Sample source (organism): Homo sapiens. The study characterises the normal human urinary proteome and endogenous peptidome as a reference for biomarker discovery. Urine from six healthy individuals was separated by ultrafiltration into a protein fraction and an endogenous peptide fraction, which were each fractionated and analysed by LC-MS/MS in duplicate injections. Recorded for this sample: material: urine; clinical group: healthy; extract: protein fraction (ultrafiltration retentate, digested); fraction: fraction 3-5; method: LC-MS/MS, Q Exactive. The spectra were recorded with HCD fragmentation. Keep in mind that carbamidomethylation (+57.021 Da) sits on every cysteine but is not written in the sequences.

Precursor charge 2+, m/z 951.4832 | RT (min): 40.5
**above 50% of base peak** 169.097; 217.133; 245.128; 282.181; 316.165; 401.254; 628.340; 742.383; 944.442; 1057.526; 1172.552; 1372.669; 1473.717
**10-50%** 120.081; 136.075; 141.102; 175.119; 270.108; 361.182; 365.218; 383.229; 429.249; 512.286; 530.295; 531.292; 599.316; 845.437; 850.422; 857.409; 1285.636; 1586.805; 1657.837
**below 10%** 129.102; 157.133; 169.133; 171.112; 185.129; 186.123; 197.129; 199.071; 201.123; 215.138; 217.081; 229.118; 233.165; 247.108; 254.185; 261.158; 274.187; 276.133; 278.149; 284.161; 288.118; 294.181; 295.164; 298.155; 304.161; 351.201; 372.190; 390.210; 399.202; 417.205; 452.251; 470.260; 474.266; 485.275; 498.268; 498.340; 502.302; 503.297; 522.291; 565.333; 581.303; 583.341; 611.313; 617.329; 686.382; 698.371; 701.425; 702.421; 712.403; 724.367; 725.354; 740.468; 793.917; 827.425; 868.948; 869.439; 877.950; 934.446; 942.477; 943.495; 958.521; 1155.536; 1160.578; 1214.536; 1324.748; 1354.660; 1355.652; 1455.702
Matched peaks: 120.081 = immonium F; 141.102 = PA-CO internal; 157.133 = AL-CO internal; 169.097 = PA internal; 171.112 = GL internal; 175.119 = y1; 185.129 = AL internal; 197.129 = LT-H2O internal; 201.123 = SL internal; 215.138 = LT internal; 217.133 = a2; 229.118 = LD internal; 245.128 = b2; 282.181 = PAL internal; 298.155 = b3-H2O; 304.161 = y2; 316.165 = b3; 361.182 = y3; 383.229 = PALT internal; 401.254 = a4; 429.249 = b4; 470.260 = PALTS internal; 474.266 = y4; 502.302 = a5; 512.286 = b5-H2O; 530.295 = b5; 531.292 = y5; 583.341 = PALTSL internal; 599.316 = b6-H2O; 611.313 = y6-NH3; 617.329 = b6; 628.340 = y6; 712.403 = b7-H2O; 724.367 = y7-H2O; 725.354 = y7-NH3; 742.383 = y7; 827.425 = b8-H2O; 845.437 = b8; 857.409 = y8; 868.948 = y17-H2O++; 869.439 = y17-NH3++; 877.950 = y17++; 942.477 = prec-H2O++; 944.442 = y9; 958.521 = b9; 1057.526 = y10; 1155.536 = y11-NH3; 1160.578 = b11; 1172.552 = y11; 1285.636 = y12; 1354.660 = b13-NH3; 1355.652 = y13-NH3; 1372.669 = y13; 1455.702 = y14-H2O; 1473.717 = y14; 1586.805 = y15; 1657.837 = y16
Candidate: FPALTSLDLSDNPGLGER 99%
Chemical formula: C83H132N22O29
Calculated mass: 1900.9531 Da
Precursor error: -0.6 ppm
Intensity explained: 83%
Cleavages seen: 17 of 17
Source protein: Monocyte differentiation antigen CD14 (CD14, P08571)
Position in protein: 193-210
Species: Homo sapiens
Precursor neutral mass: 1900.952 Da
Order not shown by the fragments: none